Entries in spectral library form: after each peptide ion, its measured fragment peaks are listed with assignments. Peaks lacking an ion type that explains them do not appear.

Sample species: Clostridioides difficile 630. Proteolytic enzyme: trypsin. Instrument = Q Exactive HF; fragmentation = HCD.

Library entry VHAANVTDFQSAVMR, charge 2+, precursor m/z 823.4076
-----
> 110.0717 28 "H immonium"
> 175.1191 9 "y1"
> 209.1039 15 "int(HA)"
> 209.1389 21 "a2"
> 237.1348 100 "b2"
> 290.1620 5 "b3-H2O"
> 308.1718 56 "b3"
> 379.2098 10 "b4"
> 476.2231 6 "b5-NH3"
> 493.2537 14 "b5"
> 563.2982 3 "y5"
> 564.3245 3 "a6"
> 592.3253 11 "b6"
> 765.3674 3 "y14-NH3²⁺"
> 773.8762 21 "y14²⁺"
> 808.3902 5 "b8"
> 838.4224 34 "y7"
> 953.4456 12 "y8"
> 1054.4984 56 "y9"
> 1153.5712 19 "y10"
> 1250.5754 3 "y11-NH3"
> 1267.6068 32 "y11"
> 1338.6519 51 "y12"
> 1409.6855 88 "y13"
-----
P(correct): 0.99

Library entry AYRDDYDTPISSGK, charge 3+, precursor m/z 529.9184
-----
> 129.1024 57 "y1-H2O"
> 130.0864 24 "y1-NH3"
> 136.0759 79 "Y immonium"
> 147.1131 52 "y1"
> 204.1352 16 "y2"
> 291.1661 22 "y3"
> 294.6705 45 "y6²⁺"
> 378.1977 73 "y4"
> 491.2808 32 "y5"
> 506.2371 21 "b4"
> 588.3362 100 "y6"
> 621.2628 60 "b5"
> 784.3308 20 "b6"
> 899.3569 64 "b7"
-----
P(correct): 0.90